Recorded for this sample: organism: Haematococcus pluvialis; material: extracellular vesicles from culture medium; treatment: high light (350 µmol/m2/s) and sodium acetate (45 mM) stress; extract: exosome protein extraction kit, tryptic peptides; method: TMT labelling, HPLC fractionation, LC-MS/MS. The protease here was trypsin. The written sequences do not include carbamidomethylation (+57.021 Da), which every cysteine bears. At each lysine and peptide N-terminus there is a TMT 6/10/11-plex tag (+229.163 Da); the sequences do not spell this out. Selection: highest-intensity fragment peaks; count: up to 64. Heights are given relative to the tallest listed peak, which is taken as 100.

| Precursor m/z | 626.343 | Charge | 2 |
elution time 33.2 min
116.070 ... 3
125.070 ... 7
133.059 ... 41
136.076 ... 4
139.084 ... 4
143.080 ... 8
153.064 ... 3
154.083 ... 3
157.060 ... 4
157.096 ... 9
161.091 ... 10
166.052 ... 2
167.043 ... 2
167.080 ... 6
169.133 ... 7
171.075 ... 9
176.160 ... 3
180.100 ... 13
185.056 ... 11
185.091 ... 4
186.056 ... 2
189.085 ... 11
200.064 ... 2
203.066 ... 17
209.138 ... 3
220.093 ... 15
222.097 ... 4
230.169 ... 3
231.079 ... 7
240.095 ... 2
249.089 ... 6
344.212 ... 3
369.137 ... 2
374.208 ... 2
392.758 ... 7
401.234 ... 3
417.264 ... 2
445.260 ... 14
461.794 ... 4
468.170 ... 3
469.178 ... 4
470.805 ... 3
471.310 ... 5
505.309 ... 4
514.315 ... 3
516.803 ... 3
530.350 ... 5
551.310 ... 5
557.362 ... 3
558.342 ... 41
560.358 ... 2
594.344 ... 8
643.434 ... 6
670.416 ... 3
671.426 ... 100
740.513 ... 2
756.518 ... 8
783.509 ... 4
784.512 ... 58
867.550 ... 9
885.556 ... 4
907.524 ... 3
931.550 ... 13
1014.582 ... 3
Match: NTLIIM(ox)TSN [confident]
PTMs: oxidation on M6; Theoretical neutral mass: 1250.6743 Da; Intensity explained: 70%; Cleavages seen: 8 of 8; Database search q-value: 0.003; Neutral mass: 1250.671 Da; Specificity: one end was not made by the enzyme
Labelled peaks: y1 133.059, y2 220.093, y4 468.170, b1 344.212, b2 445.260, b3 558.342, b4 671.426, b5 784.512, b6 931.550, y2-NH3 203.066, b6-CH4SO 867.550, b7-H2O 1014.582, a2 417.264, a3 530.350, a4 643.434, a5 756.518, precursor-CH4SO²⁺ 594.344, internal TS-CO 161.091, internal TS-H2O 171.075, internal TS 189.085, internal M(ox)T-H2O 231.079, internal M(ox)T 249.089, internal IIM(ox) 374.208, tag ion 230.169